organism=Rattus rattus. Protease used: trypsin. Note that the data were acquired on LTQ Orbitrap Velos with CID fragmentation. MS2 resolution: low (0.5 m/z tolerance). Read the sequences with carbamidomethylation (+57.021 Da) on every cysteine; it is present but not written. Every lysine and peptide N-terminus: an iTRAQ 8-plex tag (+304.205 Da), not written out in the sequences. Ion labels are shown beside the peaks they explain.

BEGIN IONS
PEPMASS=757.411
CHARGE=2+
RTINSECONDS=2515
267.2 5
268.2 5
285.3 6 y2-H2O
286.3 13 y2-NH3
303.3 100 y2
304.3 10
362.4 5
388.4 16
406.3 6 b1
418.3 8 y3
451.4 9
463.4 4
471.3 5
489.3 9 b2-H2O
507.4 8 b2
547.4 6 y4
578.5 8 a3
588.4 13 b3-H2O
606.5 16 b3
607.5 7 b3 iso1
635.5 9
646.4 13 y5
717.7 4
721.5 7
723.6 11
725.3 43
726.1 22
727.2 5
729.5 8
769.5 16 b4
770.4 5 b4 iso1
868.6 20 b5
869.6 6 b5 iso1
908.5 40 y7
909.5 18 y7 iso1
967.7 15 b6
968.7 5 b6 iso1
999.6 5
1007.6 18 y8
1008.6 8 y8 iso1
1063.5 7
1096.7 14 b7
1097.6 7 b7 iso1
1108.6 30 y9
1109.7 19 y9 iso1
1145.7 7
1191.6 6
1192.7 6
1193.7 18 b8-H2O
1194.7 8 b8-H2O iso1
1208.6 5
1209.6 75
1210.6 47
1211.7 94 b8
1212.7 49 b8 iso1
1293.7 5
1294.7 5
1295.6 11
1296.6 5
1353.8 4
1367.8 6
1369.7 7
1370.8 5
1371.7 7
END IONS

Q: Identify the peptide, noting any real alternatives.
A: TTVYVVEDQR (very high, 99%)

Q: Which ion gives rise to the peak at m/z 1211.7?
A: m/z 1211.7 is labelled b8, which refers to the first 8 residues (TTVYVVED), charge 1+.

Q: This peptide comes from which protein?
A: Cysteine-rich and transmembrane domain-containing protein 1 (Cystm1, D3ZR95, Rattus norvegicus), residues 95 to 104.

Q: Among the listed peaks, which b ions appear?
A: b1, b2, b3, b4, b5, b6, b7 and b8.

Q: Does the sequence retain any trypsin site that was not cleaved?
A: Missed cleavages: none.